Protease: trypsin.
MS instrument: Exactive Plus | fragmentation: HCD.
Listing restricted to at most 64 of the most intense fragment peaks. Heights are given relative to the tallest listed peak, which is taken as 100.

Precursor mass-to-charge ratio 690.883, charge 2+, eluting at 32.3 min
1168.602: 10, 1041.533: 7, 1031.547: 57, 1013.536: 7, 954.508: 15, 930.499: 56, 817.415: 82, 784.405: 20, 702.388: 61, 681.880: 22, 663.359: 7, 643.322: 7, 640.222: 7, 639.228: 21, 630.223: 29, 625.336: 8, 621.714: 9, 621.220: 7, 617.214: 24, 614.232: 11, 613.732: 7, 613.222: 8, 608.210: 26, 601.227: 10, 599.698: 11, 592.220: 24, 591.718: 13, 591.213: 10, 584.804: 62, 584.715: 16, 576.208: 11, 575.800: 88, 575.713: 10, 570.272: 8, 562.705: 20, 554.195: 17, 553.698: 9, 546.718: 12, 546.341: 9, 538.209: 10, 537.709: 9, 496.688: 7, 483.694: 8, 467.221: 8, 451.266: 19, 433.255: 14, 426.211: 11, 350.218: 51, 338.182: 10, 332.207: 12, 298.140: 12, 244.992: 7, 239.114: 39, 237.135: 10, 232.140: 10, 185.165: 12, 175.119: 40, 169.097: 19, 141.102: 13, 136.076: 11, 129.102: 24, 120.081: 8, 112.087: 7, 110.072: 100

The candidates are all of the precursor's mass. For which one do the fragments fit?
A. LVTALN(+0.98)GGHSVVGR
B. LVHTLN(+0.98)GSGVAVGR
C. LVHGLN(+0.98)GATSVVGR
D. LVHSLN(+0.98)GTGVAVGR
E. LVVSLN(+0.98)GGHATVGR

B
How many b and y ions does each candidate match? 4 for A, 10 for B, 6 for C, 6 for D and 4 for E.

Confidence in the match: high, 99%
Ions assigned: y1+ (175.119) | y2+ (232.140) | y8+ (702.388) | y9+ (817.415) | y10+ (930.499) | y11+ (1031.547) | y12+ (1168.602) | y12++ (584.804) | b3+ (350.218) | b4+ (451.266) | y11-H2O+ (1013.536) | y12-H2O++ (575.800) | y13-H2O++ (625.336) | b3-H2O+ (332.207) | b4-H2O+ (433.255) | b5-H2O+ (546.341) | a2+ (185.165) | parent-H2O++ (681.880) | int(VH) (237.135) | int(HT) (239.114) | int(VHT) (338.182) | int(HTLN(+0.98)) (467.221) | imm(H) (110.072) | imm(R-NH3) (112.087)